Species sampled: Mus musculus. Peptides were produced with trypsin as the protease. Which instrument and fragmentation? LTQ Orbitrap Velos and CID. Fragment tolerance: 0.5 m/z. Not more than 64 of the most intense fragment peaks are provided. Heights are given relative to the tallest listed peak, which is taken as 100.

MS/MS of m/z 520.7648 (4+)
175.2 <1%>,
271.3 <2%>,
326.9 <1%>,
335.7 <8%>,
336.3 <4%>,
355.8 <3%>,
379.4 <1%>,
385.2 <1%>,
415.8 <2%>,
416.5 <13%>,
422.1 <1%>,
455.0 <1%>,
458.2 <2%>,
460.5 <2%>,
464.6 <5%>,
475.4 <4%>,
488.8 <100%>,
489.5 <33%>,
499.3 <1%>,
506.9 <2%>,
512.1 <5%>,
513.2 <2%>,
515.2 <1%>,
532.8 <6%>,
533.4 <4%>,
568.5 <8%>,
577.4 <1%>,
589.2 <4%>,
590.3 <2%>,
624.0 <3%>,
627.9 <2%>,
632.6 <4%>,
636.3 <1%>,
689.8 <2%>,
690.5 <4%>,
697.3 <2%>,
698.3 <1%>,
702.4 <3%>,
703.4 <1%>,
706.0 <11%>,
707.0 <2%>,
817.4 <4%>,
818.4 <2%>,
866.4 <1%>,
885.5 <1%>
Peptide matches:
  [+229.1629]-C[+125.0477]MIDQAHQEERPIR (99%)
Mods: a TMT 6/10/11-plex tag on the N-terminus and N-ethylmaleimide on C1
Calculated monoisotopic mass: 2079.0193 Da
Error: +5.2 ppm
Matched intensity: 19%
Backbone bonds with an ion: 6 of 13
Organism: Mus musculus
Observed mass: 2079.030 Da
Stretches of unproven order: C1-M2, Q5-A6, Q8-E9, E10-R14
Ion assignments:
175.2 <1%> unknown,
271.3 <2%> unknown,
326.9 <1%> unknown,
335.7 <8%> y5(2+),
336.3 <4%> unknown,
355.8 <3%> y8(3+),
379.4 <1%> unknown,
385.2 <1%> unknown,
415.8 <2%> unknown,
416.5 <13%> unknown,
422.1 <1%> unknown,
455.0 <1%> unknown,
458.2 <2%> unknown,
460.5 <2%> unknown,
464.6 <5%> y7(2+),
475.4 <4%> unknown,
488.8 <100%> unknown,
489.5 <33%> unknown,
499.3 <1%> unknown,
506.9 <2%> unknown,
512.1 <5%> unknown,
513.2 <2%> unknown,
515.2 <1%> unknown,
532.8 <6%> y8(2+),
533.4 <4%> unknown,
568.5 <8%> unknown,
577.4 <1%> unknown,
589.2 <4%> b2,
590.3 <2%> b2 M+1,
624.0 <3%> unknown,
627.9 <2%> unknown,
632.6 <4%> unknown,
636.3 <1%> unknown,
689.8 <2%> unknown,
690.5 <4%> unknown,
697.3 <2%> unknown,
698.3 <1%> unknown,
702.4 <3%> b3,
703.4 <1%> b3 M+1,
706.0 <11%> b9(2+),
707.0 <2%> unknown,
817.4 <4%> b4,
818.4 <2%> b4 M+1,
866.4 <1%> unknown,
885.5 <1%> unknown